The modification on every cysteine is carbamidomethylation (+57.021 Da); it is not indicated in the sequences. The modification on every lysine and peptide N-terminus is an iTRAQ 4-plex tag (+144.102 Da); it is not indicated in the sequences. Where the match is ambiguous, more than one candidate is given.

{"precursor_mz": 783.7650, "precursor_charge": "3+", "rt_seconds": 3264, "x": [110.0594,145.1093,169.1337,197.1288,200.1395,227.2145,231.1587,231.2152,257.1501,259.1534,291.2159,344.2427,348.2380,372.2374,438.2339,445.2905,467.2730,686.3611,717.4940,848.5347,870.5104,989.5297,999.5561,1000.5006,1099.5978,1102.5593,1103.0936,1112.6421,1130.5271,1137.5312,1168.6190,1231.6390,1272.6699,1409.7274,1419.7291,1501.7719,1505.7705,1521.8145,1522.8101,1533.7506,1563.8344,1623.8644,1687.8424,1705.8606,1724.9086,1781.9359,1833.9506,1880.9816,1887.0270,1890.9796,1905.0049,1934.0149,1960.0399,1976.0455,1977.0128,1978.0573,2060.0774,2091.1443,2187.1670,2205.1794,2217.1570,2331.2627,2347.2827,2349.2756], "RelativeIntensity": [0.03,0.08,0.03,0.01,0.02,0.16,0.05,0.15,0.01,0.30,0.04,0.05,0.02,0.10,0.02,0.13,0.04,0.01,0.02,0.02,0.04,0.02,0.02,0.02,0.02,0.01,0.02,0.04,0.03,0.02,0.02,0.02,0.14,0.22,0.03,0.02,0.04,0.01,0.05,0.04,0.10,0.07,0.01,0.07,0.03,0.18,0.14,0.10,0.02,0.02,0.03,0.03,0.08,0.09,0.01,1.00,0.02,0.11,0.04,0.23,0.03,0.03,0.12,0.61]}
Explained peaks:
| m/z | ion |
|---|---|
| 291.2159 | y1 +K |
| 348.2380 | y2 +G |
| 445.2905 | y3 +P |
| 717.4940 | y4 +K |
| 848.5347 | y5 +M |
| 999.5561 | y6 +E(+21.98) |
| 1112.6421 | y7 +I |
| 1272.6699 | y8 +C |
| 1409.7274 | y9 +H |
| 1522.8101 | y10 +I |
| 1623.8644 | y11 +T |
| 1724.9086 | y12 +T |
| 1781.9359 | y13 +G |
| 1978.0573 | y15 +PV |
| 989.5297 | y15^2+ |
| 2091.1443 | y16 +I |
| 259.1534 | b1 +N |
| 372.2374 | b2 +I |
| 1501.7719 | b12 |
| 1905.0049 | b14 +MK |
| 1960.0399 | y15-H2O |
| 231.1587 | a1 |
| 344.2427 | a2 |
| 2349.2756 | prec |
| 169.1337 | int(PV-CO) |
| 197.1288 | int(PV) |
| 145.1093 | whole tag |
Sequence: NIPVGTTIHCIEMKPGK plus a sodium ion in place of a proton (+21.982 Da), site not determined
How sure: highly likely, 90%
Close rivals: none in contention
Species: Neisseria gonorrhoeae

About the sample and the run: The material is from Neisseria gonorrhoeae. Experimental condition: material: cells; medium: GC agar; time: 20 h growth; extract: whole-cell lysate, tryptic peptides; itraq channels: reference strain ATCC 49226 (114) and three cephalosporin-resistant clinical isolates (115, 116, 117). Enzyme: trypsin. Mass spectrometer: Q Exactive.